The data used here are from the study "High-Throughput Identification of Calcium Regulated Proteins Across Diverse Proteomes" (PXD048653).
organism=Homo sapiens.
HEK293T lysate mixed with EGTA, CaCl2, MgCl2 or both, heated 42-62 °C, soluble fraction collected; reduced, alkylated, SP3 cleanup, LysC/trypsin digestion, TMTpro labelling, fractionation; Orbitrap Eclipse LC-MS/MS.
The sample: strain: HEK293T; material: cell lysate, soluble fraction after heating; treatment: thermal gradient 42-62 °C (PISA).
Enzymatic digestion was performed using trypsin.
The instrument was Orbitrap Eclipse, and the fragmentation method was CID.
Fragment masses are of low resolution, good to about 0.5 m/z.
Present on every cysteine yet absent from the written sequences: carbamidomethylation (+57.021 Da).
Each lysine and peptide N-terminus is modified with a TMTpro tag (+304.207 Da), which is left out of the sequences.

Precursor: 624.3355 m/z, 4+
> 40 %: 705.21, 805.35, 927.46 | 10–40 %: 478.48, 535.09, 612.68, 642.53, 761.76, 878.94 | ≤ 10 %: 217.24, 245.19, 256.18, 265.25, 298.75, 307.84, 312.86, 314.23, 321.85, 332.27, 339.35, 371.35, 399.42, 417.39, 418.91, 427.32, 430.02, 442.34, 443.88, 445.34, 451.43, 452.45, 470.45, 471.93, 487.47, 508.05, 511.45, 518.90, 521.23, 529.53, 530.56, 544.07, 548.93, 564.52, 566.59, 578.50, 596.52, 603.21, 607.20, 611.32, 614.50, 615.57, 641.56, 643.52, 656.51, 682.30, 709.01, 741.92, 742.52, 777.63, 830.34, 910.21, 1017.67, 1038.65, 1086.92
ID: HSLPFSLPSQMEPRPDVPR, 99%
PTMs: only the fixed ones
Precursor error: +0.2 ppm
Source protein: E3 ubiquitin-protein ligase CBL (CBL, P22681)
Protein's organism: Homo sapiens
Measured neutral mass: 2493.313 Da
Assigned peaks: 371.35 y3 | 418.91 y7^2 | 705.21 y12^2 | 761.76 y13^2 | 805.35 y14^2 | 927.46 y16^2 | 442.34 b1 | 529.53 b2 | 265.25 b2^2 | 642.53 b3 | 321.85 b3^2 | 443.88 b5^2 | 487.47 b6^2 | 544.07 b7^2 | 511.45 b2-H2O | 478.48 b6-H2O^2 | 535.09 b7-H2O^2 | 614.50 a3 | 612.68 y10^2 or y16-H2O^3 | 878.94 y15^2 or b13^2 | 530.56 b2 iso1 | 643.52 b3 iso1